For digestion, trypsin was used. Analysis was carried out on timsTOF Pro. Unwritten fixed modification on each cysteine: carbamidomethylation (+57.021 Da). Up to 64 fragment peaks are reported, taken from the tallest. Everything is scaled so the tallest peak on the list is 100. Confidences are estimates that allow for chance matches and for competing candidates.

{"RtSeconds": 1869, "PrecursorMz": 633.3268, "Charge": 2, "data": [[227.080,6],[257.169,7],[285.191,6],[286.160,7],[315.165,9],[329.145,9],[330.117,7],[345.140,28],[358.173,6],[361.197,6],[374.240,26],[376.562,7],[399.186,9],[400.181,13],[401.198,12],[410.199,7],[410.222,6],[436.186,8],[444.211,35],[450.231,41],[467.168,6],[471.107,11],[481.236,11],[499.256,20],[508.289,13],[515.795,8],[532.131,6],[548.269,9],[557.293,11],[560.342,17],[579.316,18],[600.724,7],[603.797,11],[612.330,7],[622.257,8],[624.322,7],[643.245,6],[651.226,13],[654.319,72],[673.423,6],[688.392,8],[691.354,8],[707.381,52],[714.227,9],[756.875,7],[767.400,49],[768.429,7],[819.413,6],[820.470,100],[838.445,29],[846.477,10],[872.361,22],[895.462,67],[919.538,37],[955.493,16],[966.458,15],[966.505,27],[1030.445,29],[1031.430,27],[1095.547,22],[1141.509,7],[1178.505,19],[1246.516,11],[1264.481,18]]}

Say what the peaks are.
- internal EAGA, 329.145
- b5-H2O, 410.199
- y4, 450.231
- b6-H2O, 481.236
- b6, 499.256
- y11++, 548.269
- b7, 612.330
- parent-H2O++, 624.322
- y6, 654.319
- y7, 767.400
- y8, 838.445
- y9, 895.462
- y10, 966.505
- y11, 1095.547

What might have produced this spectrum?
AVEAGALGFSTSR, secure, 99%
Probable second peptide in the scan: SEQVLQAVAYR/2 at m/z 632.34, with b3 345.140, b4 444.211, y4 508.289, b5 557.293, y6 707.381, y7 820.470, y8 919.538